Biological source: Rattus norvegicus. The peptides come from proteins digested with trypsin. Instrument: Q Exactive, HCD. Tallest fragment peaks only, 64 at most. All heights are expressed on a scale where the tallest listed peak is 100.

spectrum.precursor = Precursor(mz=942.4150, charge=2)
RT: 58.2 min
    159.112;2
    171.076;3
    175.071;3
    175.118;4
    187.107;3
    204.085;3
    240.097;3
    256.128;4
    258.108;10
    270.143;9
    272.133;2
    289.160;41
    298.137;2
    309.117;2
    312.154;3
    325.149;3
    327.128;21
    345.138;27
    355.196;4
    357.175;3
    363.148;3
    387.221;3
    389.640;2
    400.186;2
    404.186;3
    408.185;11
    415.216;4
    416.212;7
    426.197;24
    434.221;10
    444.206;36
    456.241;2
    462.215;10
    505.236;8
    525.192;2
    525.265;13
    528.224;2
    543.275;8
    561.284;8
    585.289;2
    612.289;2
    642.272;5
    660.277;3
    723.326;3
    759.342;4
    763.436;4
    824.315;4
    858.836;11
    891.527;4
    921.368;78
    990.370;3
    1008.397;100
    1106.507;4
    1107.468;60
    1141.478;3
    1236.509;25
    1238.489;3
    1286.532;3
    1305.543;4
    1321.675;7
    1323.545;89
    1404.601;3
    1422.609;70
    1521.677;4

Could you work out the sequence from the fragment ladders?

Precursor at m/z 942.4150 and 2+, hence neutral mass 1882.815 Da.

y series (read from the C-terminus; start 19.018, water plus a proton):
y1 175.118: +156.100 = R
y2 289.160: +114.042 = N
y3 404.186: +115.026 = D
y4 505.236: +101.050 = T
y 824.315: +319.079 = a stretch that the mass alone does not identify
y 921.368: +97.053 = P
y 1008.397: +87.029 = S
y 1107.468: +99.071 = V
y 1236.509: +129.041 = E
y 1323.545: +87.036 = S
y 1422.609: +99.064 = V
y 1521.677: +99.068 = V
From the last y ion up to MH+: 362.15 = a stretch that the mass alone does not identify

b series | from N-terminus | start H+ (1.007):
b2 175.071: +174.064 = possibly A + C, or S + S
b4 363.148: +188.077 = possibly G + M, or S + T
b5 462.215: +99.067 = V
b6 561.284: +99.069 = V

What the steps support is [gap 174.064][gap 188.077]VVSEVSP[gap 319.079]TDNR; they leave the rest open.

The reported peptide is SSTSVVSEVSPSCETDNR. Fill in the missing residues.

- SS: calculated 174.064, observed 174.064
- TS: calculated 188.080, observed 188.077
- SCE: calculated 319.084, observed 319.079
Its calculated mass is 1882.821 Da, and the precursor gives 1882.815.

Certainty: firm, 99%
Annotation:
159.112,int SV-CO
175.071,b2
175.118,y1
187.107,int SV
258.108,b3-H2O
272.133,y2-NH3
289.160,y2
345.138,b4-H2O
363.148,b4
387.221,int TSVV
404.186,y3
415.216,int VVSE
434.221,a5
444.206,b5-H2O
462.215,b5
505.236,y4
543.275,b6-H2O
561.284,b6
759.342,b8-H2O
824.315,y7
921.368,y8
1008.397,y9
1107.468,y10
1236.509,y11
1305.543,y12-H2O
1323.545,y12
1404.601,y13-H2O
1422.609,y13
1521.677,y14